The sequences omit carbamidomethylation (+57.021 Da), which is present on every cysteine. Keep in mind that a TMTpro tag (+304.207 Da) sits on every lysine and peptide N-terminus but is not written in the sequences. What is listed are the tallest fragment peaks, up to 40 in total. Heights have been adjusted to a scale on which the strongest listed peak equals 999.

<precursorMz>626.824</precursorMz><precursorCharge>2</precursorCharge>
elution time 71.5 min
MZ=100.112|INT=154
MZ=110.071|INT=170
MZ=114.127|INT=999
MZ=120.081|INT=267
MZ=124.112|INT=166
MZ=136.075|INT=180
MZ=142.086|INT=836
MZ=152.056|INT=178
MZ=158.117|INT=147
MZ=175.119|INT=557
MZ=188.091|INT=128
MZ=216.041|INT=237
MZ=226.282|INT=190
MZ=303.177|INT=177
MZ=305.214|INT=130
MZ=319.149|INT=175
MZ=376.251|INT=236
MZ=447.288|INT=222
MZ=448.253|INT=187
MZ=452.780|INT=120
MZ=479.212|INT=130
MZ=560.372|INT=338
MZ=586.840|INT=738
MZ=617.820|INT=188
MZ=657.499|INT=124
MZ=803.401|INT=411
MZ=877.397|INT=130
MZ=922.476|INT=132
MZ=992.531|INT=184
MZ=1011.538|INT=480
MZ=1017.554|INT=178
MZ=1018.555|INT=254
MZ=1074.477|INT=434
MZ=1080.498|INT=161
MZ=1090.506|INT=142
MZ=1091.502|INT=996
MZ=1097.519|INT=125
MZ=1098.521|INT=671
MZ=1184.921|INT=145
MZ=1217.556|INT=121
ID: AALY[Phospho]FQR
Confidence: very high, 99%
Alternatives: none found
Elemental formula: C49[13C]7H87N12[15N]2O16P | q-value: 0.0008 | Protein's organism: Homo sapiens | Residues the ladder does not order: none
Fragment ions:
mz,ion
120.081,F immonium
136.075,Y immonium
175.119,y1
216.041,Y(ph) immonium
303.177,y2
305.214,tag ion
376.251,b1
447.288,b2
560.372,b3
617.820,precursor-H2O²⁺
803.401,b4
877.397,y6

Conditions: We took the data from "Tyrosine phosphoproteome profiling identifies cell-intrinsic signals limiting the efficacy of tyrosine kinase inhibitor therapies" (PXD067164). This one is from Homo sapiens. Sample details: material: cultured cancer cells; medium: RPMI-1640 with 10% FBS; extract: phosphotyrosine peptide immunoprecipitation then Fe-NTA enrichment. Enzyme: trypsin. Run on Orbitrap Exploris 480, fragmented with HCD.